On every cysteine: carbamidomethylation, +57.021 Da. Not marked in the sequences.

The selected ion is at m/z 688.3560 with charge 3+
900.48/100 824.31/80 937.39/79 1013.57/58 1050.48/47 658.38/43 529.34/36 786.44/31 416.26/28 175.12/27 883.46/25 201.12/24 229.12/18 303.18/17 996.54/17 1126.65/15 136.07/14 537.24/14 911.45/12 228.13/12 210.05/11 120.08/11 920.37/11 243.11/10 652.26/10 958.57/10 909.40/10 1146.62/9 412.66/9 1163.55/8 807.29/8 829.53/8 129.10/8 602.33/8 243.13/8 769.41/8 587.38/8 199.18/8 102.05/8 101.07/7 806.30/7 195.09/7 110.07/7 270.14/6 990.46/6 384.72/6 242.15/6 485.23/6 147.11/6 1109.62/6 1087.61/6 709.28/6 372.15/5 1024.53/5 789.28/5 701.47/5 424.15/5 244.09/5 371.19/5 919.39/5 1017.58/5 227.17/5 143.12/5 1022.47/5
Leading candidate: GHDNLDGDILLNQELLQR
Estimated confidence: secure, 99%
PTMs: none | Share of listed intensity explained: 84% | Bonds covered: 15 of 17 | Peptide ends: one end was not made by the enzyme
Marked peaks: imm Q at 101.07, imm E at 102.05, imm H at 110.07, y1 at 175.12, b2 at 195.09, internal-IL-CO at 199.18, internal-LD-CO at 201.12, internal-IL at 227.17, internal-NL at 228.13, internal-LD at 229.12, internal-LQ at 242.15, internal-NQ at 243.11, internal-EL at 243.13, y2 at 303.18, internal-QEL at 371.19, internal-NQE at 372.15, y6-H2O 2+ at 384.72, b8 2+ at 412.66, y3 at 416.26, b4 at 424.15, internal-LNQE at 485.23, y4 at 529.34, b5 at 537.24, b6 at 652.26, y5 at 658.38, b7 at 709.28, y6-NH3 at 769.41, y6 at 786.44, b8-H2O at 806.30, b8-NH3 at 807.29, b8 at 824.31, y7-NH3 at 883.46, y7 at 900.48, a9 at 909.40, b9-H2O at 919.39, b9-NH3 at 920.37, b9 at 937.39, y8-NH3 at 996.54, y8 at 1013.57, b10 at 1050.48, y9-NH3 at 1109.62, y9 at 1126.65, b11 at 1163.55

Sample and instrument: Species of origin: Actinia fragacea. Recorded for this sample: extract: SDT buffer protein extract, trypsin digest. Protein digestion was performed with trypsin. Data were collected on Q Exactive HF.